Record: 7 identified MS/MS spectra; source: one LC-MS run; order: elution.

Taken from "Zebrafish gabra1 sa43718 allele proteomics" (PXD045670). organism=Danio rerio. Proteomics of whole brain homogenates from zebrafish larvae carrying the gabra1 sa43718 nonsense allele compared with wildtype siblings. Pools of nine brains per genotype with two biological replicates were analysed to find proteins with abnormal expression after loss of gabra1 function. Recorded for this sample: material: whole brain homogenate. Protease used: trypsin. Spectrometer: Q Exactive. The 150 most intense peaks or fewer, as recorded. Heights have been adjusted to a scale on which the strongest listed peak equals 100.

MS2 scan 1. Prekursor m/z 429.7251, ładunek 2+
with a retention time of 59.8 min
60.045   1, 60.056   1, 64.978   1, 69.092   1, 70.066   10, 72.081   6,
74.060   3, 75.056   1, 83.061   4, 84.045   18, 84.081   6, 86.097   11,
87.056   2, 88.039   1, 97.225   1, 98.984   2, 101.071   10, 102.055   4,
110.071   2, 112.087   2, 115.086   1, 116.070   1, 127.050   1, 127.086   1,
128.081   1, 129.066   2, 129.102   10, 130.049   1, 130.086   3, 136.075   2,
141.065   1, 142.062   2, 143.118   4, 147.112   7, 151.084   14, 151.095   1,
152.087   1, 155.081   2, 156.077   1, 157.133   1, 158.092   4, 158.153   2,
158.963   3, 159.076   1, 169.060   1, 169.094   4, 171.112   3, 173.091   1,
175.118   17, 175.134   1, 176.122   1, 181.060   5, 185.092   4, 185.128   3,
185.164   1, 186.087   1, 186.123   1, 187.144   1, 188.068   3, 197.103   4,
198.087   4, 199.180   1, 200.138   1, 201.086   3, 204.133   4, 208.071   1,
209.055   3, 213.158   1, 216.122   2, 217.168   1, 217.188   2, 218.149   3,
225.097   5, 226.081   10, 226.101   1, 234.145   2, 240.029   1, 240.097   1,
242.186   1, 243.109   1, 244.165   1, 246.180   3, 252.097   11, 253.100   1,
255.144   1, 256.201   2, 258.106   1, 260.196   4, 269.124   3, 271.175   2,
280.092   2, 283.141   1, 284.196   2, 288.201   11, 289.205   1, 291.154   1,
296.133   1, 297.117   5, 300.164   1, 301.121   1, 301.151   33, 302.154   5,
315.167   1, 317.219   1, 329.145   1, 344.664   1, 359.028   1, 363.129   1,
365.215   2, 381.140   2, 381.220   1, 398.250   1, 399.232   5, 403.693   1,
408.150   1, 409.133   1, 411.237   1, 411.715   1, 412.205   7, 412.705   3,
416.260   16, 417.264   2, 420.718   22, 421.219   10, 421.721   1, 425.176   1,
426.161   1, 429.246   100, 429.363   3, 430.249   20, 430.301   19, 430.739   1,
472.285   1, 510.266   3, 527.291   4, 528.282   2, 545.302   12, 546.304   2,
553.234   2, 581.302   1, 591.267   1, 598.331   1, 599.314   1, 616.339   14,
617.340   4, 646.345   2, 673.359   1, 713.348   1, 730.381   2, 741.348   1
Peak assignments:
84.045: imm E-18
86.097: imm L/I
87.056: imm N
101.071: a1
102.055: imm E
112.087: imm R-17
158.092: y1-17
175.118: y1
176.122: y1 isotope
225.097: b2-18
226.081: b2-17
226.101: b2-18 isotope
243.109: b2
271.175: y2-17
288.201: y2
289.205: y2 isotope
296.133: b3-18
297.117: b3-17
329.145: int AEQ
398.250: y3-18
399.232: y3-17
416.260: y3
417.264: y3 isotope
420.718: prec-18^2
421.219: prec-18^2 isotope
421.721: prec-18^2 2nd isotope
425.176: b4-18
426.161: b4-17
527.291: y4-18
545.302: y4
546.304: y4 isotope
553.234: b5-18
598.331: y5-18
599.314: y5-17
616.339: y5
617.340: y5 isotope
713.348: y6-17
730.381: y6
Candidate: QNAEQLR
Conf.: secure, 99%
Other candidates: n/a

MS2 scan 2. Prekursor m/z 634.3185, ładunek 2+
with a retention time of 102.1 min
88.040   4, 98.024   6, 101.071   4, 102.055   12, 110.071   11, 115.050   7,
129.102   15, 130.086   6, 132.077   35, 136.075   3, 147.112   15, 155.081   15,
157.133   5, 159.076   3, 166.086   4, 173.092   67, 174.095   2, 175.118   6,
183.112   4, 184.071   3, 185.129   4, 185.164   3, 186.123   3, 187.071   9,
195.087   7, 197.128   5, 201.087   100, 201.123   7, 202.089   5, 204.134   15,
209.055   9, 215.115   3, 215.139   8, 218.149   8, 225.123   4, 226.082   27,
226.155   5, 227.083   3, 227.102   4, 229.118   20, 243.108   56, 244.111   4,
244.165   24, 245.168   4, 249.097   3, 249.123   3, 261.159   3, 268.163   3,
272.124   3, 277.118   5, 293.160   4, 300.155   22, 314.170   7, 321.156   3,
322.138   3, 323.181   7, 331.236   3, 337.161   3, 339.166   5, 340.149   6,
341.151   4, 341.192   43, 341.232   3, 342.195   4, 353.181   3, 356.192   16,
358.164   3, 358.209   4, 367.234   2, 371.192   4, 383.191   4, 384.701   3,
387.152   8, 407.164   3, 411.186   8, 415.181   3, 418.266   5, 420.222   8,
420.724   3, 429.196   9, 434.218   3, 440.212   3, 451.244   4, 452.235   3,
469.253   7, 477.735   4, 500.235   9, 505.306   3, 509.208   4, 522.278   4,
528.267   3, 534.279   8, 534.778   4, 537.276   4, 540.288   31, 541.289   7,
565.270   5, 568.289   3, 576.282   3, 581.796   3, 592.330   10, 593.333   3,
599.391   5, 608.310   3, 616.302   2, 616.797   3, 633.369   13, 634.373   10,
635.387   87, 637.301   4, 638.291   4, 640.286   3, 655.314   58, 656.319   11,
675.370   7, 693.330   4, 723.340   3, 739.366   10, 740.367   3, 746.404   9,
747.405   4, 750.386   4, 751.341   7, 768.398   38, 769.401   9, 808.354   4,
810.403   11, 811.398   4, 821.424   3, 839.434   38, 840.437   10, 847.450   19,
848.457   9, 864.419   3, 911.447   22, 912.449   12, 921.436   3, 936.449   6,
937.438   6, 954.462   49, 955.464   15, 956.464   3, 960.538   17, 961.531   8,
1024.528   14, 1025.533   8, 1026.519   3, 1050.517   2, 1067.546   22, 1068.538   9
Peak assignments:
88.040: imm D
101.071: imm Q
102.055: imm E
110.071: imm H
129.102: y1-18
130.086: y1-17
147.112: y1
157.133: int AL-28
159.076: int DA-28
173.092: a2
174.095: a2 isotope
185.129: int AL
186.123: y2-18
187.071: int DA
195.087: int HG
201.087: b2
201.123: int LD-28
202.089: b2 isotope
204.134: y2
229.118: int LD
300.155: int LDA
314.170: b3
323.181: y3-18
337.161: int AQH
341.192: y3
342.195: y3 isotope
371.192: int ALDA
384.701: y7^2
411.186: b4-18
415.181: int DALD
420.222: y8^2
420.724: y8^2 isotope
429.196: b4
451.244: y4-18
469.253: y4
477.735: y9^2
500.235: b5
534.279: y10^2
534.778: y10^2 isotope
540.288: y5
541.289: y5 isotope
637.301: y6-18
638.291: y6-17
655.314: y6
656.319: y6 isotope
750.386: y7-18
768.398: y7
769.401: y7 isotope
821.424: y8-18
839.434: y8
840.437: y8 isotope
936.449: y9-18
937.438: y9-17
954.462: y9
955.464: y9 isotope
956.464: y9 2nd isotope
1050.517: y10-17
1067.546: y10
Candidate: AELDALDAQHGK
Conf.: secure, 99%
Other candidates: n/a

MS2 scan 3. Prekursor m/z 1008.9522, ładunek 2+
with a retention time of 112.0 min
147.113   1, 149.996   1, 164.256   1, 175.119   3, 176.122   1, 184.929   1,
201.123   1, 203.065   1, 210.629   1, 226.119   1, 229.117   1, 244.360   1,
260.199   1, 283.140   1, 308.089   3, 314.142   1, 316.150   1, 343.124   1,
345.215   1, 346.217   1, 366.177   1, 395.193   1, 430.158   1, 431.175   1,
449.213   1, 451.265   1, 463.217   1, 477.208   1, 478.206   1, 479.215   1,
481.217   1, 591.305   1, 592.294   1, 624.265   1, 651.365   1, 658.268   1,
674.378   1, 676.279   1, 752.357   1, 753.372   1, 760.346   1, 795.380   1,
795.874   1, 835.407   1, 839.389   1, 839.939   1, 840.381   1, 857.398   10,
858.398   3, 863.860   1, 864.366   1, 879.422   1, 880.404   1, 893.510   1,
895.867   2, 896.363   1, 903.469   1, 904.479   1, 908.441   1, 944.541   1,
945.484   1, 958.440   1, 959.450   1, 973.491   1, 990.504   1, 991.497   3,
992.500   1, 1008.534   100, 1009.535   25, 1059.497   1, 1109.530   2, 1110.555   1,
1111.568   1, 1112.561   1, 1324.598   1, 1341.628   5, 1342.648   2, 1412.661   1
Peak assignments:
203.065: b2
283.140: int APN
316.150: b3
395.193: int PPAE
430.158: int AEND
431.175: b4
463.217: y4
624.265: int PPAEND
658.268: b7-18
676.279: b7
760.346: y7
839.389: y8-18
840.381: y8-17
857.398: y8
858.398: y8 isotope
958.440: y9
959.450: y9 isotope
1059.497: y10
1324.598: y13-17
1341.628: y13
1412.661: y14
Candidate: SDLDSSAPNATTPPAENDKS
Conf.: secure, 99%
Other candidates: n/a

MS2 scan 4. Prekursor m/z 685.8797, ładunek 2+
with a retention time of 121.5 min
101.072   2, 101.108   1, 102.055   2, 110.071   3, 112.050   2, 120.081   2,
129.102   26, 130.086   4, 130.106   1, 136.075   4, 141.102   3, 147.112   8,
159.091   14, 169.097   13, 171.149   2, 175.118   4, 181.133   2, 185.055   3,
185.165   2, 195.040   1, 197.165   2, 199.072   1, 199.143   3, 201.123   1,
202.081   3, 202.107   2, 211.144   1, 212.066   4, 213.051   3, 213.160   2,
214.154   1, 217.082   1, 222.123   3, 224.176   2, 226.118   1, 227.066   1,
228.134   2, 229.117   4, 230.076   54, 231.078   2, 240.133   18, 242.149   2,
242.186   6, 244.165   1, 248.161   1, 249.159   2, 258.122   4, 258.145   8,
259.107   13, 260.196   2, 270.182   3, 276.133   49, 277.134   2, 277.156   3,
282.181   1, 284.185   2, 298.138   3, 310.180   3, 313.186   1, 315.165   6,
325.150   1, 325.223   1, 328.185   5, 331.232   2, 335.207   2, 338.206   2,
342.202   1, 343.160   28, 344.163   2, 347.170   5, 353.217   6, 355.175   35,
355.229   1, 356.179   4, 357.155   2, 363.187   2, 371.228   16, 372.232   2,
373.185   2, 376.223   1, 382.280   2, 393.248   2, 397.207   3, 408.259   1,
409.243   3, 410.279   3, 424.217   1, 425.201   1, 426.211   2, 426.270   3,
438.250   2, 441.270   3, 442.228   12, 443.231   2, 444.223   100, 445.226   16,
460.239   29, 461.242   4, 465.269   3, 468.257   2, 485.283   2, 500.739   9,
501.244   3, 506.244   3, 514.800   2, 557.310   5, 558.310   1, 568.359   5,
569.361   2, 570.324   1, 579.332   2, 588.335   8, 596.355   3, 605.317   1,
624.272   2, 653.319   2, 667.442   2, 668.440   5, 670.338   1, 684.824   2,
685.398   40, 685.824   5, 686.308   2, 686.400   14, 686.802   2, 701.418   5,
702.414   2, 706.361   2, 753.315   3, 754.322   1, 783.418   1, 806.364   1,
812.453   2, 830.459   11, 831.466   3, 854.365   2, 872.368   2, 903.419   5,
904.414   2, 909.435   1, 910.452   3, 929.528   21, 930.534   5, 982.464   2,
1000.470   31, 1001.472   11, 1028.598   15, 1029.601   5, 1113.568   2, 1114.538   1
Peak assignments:
101.108: imm K
102.055: imm E
129.102: y1-18
130.086: y1-17
130.106: y1-18 isotope
147.112: y1
202.081: a2
212.066: b2-18
213.051: b2-17
230.076: b2
231.078: b2 isotope
258.145: y2-18
313.186: int KPS
315.165: a3
325.150: b3-18
328.185: int VVE
342.202: int VEI
343.160: b3
344.163: b3 isotope
363.187: y3
424.217: b4-18
425.201: b4-17
426.270: int NIVV
441.270: int IVVE
442.228: b4
443.231: b4 isotope
460.239: y4
461.242: y4 isotope
465.269: y8^2
514.800: y9^2
570.324: y5-18
588.335: y5
670.338: b6
701.418: y6
783.418: b7
812.453: y7-18
830.459: y7
831.466: y7 isotope
929.528: y8
930.534: y8 isotope
1028.598: y9
1029.601: y9 isotope
Candidate: DNIVVEIKPSEK
Conf.: secure, 99%
Other candidates: n/a
Further peaks fit a co-eluting peptide: EKIPPNWEETK (2+, m/z 685.85): y2 248.161, b3 371.228, y4 506.244, y6 806.364, y7 903.419, y8 1000.470

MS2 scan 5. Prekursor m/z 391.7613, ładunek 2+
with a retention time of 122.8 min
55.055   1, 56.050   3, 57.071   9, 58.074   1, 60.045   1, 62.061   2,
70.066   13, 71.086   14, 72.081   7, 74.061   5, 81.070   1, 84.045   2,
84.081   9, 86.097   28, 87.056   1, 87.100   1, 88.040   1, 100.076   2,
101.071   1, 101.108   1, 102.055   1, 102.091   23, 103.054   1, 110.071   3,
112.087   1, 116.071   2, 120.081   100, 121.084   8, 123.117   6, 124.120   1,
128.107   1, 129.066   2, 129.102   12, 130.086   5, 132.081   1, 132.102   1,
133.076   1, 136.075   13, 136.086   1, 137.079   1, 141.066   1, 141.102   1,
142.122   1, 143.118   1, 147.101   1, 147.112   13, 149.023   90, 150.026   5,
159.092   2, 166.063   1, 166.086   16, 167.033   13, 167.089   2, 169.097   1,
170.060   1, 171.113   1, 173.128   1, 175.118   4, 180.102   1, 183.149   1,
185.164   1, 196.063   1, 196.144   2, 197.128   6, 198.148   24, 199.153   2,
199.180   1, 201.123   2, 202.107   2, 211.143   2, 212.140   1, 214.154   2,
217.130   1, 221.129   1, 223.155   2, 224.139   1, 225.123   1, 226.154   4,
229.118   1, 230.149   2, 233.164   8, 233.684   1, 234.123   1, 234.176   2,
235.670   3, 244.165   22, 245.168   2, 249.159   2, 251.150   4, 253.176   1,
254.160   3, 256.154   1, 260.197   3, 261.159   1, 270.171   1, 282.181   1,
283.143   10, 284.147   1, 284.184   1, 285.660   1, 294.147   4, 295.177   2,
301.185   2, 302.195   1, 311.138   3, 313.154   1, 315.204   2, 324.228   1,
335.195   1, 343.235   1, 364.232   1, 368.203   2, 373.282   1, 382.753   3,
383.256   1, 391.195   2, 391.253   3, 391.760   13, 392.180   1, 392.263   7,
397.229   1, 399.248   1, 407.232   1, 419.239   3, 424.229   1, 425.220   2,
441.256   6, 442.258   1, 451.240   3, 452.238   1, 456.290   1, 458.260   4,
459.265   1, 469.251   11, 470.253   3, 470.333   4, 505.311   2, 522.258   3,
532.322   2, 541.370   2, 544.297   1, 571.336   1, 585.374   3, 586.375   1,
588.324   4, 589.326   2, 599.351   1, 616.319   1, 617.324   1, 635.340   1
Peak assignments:
70.066: imm P
84.045: imm Q-17
84.081: imm K-17
86.097: imm L/I
87.100: imm L/I isotope
101.071: a1
101.108: imm K
129.102: y1-18
130.086: y1-17
147.112: y1
214.154: a2
224.139: b2-18
225.123: b2-17
235.670: y4^2
260.197: y2
295.177: b3-18
373.282: y3
382.753: prec-18^2
383.256: prec-18^2 isotope
391.760: prec^2
392.263: prec^2 isotope
470.333: y4
505.311: b5-18
541.370: y5
Candidate: QIAPLLK
Conf.: probable, 90%
Other candidates: n/a

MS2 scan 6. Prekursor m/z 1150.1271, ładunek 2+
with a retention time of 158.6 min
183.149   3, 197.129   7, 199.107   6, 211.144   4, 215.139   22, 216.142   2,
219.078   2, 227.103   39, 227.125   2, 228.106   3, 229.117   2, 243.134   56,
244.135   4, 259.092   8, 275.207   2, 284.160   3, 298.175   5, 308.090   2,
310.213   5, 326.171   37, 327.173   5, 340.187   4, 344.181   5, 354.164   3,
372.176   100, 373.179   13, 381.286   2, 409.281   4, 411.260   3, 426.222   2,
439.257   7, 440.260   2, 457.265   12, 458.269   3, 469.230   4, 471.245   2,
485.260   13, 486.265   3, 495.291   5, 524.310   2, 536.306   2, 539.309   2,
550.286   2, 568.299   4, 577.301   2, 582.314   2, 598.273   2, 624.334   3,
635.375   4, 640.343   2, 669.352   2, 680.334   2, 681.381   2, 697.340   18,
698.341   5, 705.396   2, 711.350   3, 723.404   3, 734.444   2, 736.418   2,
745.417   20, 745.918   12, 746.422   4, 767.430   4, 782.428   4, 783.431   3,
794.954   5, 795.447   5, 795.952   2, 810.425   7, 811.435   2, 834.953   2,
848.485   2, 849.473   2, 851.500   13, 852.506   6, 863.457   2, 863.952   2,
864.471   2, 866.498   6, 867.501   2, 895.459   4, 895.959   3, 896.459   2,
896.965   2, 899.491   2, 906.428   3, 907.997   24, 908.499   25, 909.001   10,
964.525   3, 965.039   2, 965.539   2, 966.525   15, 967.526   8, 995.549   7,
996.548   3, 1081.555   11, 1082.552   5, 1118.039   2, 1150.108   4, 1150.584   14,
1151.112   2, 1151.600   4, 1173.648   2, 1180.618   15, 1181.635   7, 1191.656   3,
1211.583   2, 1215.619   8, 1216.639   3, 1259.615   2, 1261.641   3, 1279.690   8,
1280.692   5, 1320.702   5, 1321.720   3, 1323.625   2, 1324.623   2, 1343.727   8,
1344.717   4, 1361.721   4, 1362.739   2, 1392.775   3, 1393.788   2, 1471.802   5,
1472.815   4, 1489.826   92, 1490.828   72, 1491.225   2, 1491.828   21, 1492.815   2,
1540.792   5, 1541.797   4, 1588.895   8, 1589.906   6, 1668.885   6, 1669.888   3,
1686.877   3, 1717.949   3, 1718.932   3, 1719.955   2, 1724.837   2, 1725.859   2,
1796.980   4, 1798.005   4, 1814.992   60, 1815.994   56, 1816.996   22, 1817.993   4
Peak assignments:
183.149: int IP-28
197.129: int VP
199.107: int PE-28
211.144: int IP
215.139: a2
216.142: a2 isotope
227.103: int PE
228.106: int PE isotope
229.117: int EV
243.134: b2
244.135: b2 isotope
259.092: int EE
275.207: y2
310.213: int VPL
326.171: int PEV
327.173: int PEV isotope
340.187: int EIP
344.181: a3
354.164: b3-18
372.176: b3
373.179: b3 isotope
409.281: int VPLV
439.257: int IPEV
440.260: int IPEV isotope
457.265: a4
458.269: a4 isotope
469.230: int EEIP
485.260: b4
486.265: b4 isotope
495.291: y4
524.310: int PLVVD
536.306: int PEVPL
582.314: b5
624.334: y5
635.375: int PEVPLV
640.343: y11^2
705.396: y6-18
711.350: b6
723.404: y6
736.418: y13-18^2
745.417: y13^2
745.918: y13^2 isotope
746.422: y13^2 2nd isotope
782.428: a7
783.431: a7 isotope
794.954: y14^2
810.425: b7
811.435: b7 isotope
851.500: y7
852.506: y7 isotope
899.491: y16-17^2
907.997: y16^2
908.499: y16^2 isotope
909.001: y16^2 2nd isotope
966.525: y8
967.526: y8 isotope
1081.555: y9
1082.552: y9 isotope
1180.618: y10
1279.690: y11
1280.692: y11 isotope
1392.775: y12
1393.788: y12 isotope
1471.802: y13-18
1472.815: y13-18 isotope
1489.826: y13
1490.828: y13 isotope
1491.828: y13 2nd isotope
1588.895: y14
1589.906: y14 isotope
1717.949: y15
1796.980: y16-18
1814.992: y16
1815.994: y16 isotope
1816.996: y16 2nd isotope
1817.993: y16 3rd isotope
Candidate: IEEIPEVPLVVDDKVEGYKK
Conf.: secure, 99%
Other candidates: n/a

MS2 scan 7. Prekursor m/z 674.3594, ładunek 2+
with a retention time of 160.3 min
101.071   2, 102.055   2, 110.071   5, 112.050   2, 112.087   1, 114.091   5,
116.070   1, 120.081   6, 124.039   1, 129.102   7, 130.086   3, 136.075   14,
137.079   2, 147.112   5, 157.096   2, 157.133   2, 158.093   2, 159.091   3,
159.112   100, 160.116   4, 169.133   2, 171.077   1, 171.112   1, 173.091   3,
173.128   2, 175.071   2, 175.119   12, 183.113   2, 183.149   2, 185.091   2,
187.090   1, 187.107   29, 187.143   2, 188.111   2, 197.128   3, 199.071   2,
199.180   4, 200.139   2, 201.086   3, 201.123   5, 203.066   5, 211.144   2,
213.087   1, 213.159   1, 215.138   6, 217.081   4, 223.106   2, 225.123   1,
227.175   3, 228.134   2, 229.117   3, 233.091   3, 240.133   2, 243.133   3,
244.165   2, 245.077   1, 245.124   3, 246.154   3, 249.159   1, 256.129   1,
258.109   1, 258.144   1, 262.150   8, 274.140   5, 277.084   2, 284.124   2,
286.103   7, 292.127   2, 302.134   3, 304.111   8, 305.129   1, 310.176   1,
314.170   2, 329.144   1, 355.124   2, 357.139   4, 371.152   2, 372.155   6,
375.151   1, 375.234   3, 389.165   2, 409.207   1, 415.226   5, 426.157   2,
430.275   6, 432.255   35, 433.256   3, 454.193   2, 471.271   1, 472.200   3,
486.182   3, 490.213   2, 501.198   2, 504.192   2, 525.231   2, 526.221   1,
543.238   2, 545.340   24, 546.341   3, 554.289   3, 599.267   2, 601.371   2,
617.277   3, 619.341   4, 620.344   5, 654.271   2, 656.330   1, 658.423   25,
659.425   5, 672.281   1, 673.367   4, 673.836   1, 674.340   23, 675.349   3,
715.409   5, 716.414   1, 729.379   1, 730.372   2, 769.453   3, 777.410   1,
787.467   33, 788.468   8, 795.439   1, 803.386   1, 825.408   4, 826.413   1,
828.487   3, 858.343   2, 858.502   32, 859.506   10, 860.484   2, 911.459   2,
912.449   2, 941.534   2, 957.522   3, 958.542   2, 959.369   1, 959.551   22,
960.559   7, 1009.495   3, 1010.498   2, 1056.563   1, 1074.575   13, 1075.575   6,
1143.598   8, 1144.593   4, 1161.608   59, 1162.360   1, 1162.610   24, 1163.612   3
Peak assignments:
102.055: imm E
112.087: imm R-17
158.093: y1-17
159.112: a2
160.116: a2 isotope
171.112: int LG
173.091: int TA
173.128: int LS-28
175.071: int SD-28
175.119: y1
183.113: int LS-18
187.107: b2
188.111: b2 isotope
199.071: int DT-18
199.180: int LL-28
201.086: int AE
201.123: int LS
203.066: int SD
215.138: int EL-28
217.081: int DT
225.123: int EL-18
227.175: int LL
240.133: int GLS-18
243.133: int EL
245.124: y2-17
256.129: b3-18
258.144: int GLS
262.150: y2
274.140: b3
284.124: int VSD-18
286.103: int SDT-18
302.134: int VSD
304.111: int SDT
314.170: int AEL
371.152: b4-18
375.151: int SDTA
375.234: y3
389.165: b4
415.226: y4-17
432.255: y4
433.256: y4 isotope
471.271: y9-18^2
472.200: b5-18
490.213: b5
543.238: b6-18
545.340: y5
546.341: y5 isotope
658.423: y6
659.425: y6 isotope
672.281: b7-18
769.453: y7-18
787.467: y7
788.468: y7 isotope
858.502: y8
859.506: y8 isotope
941.534: y9-18
959.551: y9
960.559: y9 isotope
1056.563: y10-18
1074.575: y10
1075.575: y10 isotope
1143.598: y11-18
1144.593: y11-18 isotope
1161.608: y11
1162.610: y11 isotope
1163.612: y11 2nd isotope
Candidate: SVSDTAELLGLSR
Conf.: secure, 99%
Other candidates: n/a